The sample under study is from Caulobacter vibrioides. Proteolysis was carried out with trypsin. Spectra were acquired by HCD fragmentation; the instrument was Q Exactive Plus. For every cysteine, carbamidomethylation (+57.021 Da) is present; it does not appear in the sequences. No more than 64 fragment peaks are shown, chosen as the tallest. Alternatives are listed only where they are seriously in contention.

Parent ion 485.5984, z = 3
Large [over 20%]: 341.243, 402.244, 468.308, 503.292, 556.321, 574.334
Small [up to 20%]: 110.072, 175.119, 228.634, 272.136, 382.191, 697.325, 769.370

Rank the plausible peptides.
LMHISDALATLNR - 99%

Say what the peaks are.
  175.119 y1
  402.244 y3
  503.292 y4
  574.334 y5
  382.191 b3
  697.325 b6
  272.136 y2-NH3
  556.321 y5-H2O
  110.072 imm. H

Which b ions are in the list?
b3 and b6.